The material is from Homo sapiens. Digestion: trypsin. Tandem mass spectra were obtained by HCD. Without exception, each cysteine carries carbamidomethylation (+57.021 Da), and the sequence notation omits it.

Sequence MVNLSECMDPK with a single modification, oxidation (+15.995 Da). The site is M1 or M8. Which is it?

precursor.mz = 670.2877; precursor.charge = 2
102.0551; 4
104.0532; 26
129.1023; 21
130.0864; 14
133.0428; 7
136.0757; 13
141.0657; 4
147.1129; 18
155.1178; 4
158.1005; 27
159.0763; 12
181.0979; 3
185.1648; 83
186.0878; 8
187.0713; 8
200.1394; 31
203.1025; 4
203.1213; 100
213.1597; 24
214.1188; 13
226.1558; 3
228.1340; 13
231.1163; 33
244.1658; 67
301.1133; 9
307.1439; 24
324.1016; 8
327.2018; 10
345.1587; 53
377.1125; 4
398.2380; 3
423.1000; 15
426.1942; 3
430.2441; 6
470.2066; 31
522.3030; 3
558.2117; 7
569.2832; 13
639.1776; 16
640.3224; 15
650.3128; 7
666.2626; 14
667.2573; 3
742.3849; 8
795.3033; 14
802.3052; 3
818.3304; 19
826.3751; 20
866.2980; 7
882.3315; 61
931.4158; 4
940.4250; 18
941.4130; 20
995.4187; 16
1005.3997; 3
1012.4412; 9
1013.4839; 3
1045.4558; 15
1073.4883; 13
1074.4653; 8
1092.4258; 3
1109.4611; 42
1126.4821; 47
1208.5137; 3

Localization to M8 is in line with b(3) at 345.1587, y(7) at 882.3315 and y(9) at 1109.4611; localization to M1 is not. Assigned site M8: MVNLSECM(ox)DPK.

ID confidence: firm
Fragment matches: [(147.1129, "y(1)"), (244.1658, "y(2)"), (666.2626, "y(5)"), (795.3033, "y(6)"), (882.3315, "y(7)"), (995.4187, "y(8)"), (1109.4611, "y(9)"), (231.1163, "b(2)"), (345.1587, "b(3)"), (129.1023, "y(1)-H2O"), (130.0864, "y(1)-NH3"), (226.1558, "y(2)-H2O"), (818.3304, "y(7)-CH4SO"), (931.4158, "y(8)-CH4SO"), (1045.4558, "y(9)-CH4SO"), (1092.4258, "y(9)-NH3"), (203.1213, "a(2)"), (200.1394, "int NL-CO"), (214.1188, "int VN"), (228.1340, "int NL"), (327.2018, "int VNL"), (377.1125, "int SEC"), (423.1000, "int CM(ox)D"), (102.0551, "imm(E)"), (104.0532, "imm(M)"), (133.0428, "imm(C(cam))")]